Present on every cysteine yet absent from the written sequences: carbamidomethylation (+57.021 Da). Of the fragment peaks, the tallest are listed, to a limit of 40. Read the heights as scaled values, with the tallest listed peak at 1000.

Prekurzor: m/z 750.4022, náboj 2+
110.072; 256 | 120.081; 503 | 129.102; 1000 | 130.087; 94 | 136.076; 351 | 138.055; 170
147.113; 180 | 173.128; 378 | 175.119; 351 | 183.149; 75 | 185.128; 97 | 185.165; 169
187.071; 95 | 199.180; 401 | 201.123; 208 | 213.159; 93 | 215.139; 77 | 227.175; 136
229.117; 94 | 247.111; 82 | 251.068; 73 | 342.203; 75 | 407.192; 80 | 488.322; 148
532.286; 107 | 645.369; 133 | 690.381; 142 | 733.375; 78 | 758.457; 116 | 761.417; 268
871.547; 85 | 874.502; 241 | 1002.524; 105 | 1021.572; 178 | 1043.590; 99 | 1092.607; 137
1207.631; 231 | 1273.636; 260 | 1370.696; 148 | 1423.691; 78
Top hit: IIDDGDLLLQQTR 0.90
Modified residues: none
Molecular formula: C64H110N18O23
Matched intensity: 26%
Bonds covered: 8 of 12
Neutral mass: 1498.790 Da
Stretches of unproven order: G5-D6, Q10-T12
Peaks accounted for:
175.119	y1
199.180	a2
227.175	b2
342.203	b3
532.286	y4
645.369	y5
758.457	y6
871.547	y7
1043.590	y9
1207.631	b11-NH3
1273.636	y11
Further peaks fit a co-eluting peptide: KYDAFLASDSLIR, 2+, precursor 749.90. Ions: b3 407.192, y4 488.322, y6 690.381, y7 761.417, y8 874.502, y9 1021.572, y10 1092.607, y12 1370.696

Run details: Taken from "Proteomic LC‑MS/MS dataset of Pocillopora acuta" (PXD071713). Sample: Pocillopora acuta. Sample details: material: whole larvae (pool of 10); time: planula larva. Proteins were subjected to digestion with trypsin. Data were collected with HCD fragmentation on Q Exactive HF.